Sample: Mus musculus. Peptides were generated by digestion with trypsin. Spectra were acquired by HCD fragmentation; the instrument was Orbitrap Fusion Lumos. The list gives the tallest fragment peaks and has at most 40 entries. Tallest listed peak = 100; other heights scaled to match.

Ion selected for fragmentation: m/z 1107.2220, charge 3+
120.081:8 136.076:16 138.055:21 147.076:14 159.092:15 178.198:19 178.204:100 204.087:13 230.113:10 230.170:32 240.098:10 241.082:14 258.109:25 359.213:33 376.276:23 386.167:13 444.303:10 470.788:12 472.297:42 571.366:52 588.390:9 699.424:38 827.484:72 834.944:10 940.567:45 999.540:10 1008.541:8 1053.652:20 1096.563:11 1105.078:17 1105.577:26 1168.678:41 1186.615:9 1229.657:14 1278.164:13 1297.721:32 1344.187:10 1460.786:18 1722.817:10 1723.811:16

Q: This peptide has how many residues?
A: 26 amino acid residues.

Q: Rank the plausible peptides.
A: (tmt)-EIVQQLIDEYHAATRPDYISWGTQEQ
Confidence: 0.99
Close rivals: none close

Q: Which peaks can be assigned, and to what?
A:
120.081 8 ?
136.076 16 imm Y
138.055 21 ?
147.076 14 y1
159.092 15 imm W
178.198 19 ?
178.204 100 ?
204.087 13 ?
230.113 10 int. TQ
230.170 32 whole tag
240.098 10 ?
241.082 14 ?
258.109 25 y2-18
359.213 33 b1
376.276 23 ?
386.167 13 y3-18
444.303 10 a2
470.788 12 ?
472.297 42 b2
571.366 52 b3
588.390 9 ?
699.424 38 b4
827.484 72 b5
834.944 10 b12(2+)
940.567 45 b6
999.540 10 ?
1008.541 8 ?
1053.652 20 b7
1096.563 11 b17-17(2+)
1105.078 17 b17(2+)
1105.577 26 b17(2+) iso1
1168.678 41 b8
1186.615 9 b18(2+)
1229.657 14 ?
1278.164 13 b20-17(2+)
1297.721 32 b9
1344.187 10 ?
1460.786 18 b10
1722.817 10 y15
1723.811 16 y15 iso1

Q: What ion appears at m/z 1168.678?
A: That's b8 at m/z 1168.678, in other words the first 8 residues (EIVQQLID), charge 1+.

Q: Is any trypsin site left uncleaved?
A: The peptide contains none.